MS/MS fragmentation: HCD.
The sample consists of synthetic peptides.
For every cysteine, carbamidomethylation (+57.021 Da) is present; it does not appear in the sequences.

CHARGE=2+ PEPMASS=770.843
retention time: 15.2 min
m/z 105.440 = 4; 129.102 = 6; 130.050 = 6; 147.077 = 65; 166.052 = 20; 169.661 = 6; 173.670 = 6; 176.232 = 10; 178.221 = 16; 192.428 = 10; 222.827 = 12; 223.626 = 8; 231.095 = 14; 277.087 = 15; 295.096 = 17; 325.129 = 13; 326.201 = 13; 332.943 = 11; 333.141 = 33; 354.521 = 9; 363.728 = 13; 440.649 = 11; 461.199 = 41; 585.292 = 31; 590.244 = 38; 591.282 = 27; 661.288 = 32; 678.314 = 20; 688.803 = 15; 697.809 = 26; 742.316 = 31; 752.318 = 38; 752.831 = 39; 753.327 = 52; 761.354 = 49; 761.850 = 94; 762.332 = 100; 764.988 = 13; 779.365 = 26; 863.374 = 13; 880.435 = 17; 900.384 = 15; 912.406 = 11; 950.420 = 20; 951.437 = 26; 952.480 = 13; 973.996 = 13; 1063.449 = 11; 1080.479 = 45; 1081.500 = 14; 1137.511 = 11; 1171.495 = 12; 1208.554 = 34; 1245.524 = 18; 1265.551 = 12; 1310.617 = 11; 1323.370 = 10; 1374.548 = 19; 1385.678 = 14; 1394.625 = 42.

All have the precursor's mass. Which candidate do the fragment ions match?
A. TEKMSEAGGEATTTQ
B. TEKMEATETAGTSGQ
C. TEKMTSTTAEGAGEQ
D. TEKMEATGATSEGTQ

C; TEKMTSTTAEGAGEQ. Matched ions (b and y): 4 for A, 4 for B, 19 for C and 4 for D.

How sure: 0.99
Marked peaks:
130.050 → y1-NH3+
147.077 → y1+
231.095 → b2+
333.141 → y3+
461.199 → y5+
590.244 → y6+
591.282 → b5+
661.288 → y7+
678.314 → b6+
688.803 → b14-H2O++
697.809 → b14++
761.354 → b7-H2O+
761.850 → parent-H2O++
762.332 → y8+
779.365 → b7+
863.374 → y9+
950.420 → y10+
951.437 → b9+
1063.449 → b10-NH3+
1080.479 → b10+
1137.511 → b11+
1208.554 → b12+
1265.551 → b13+
1394.625 → b14+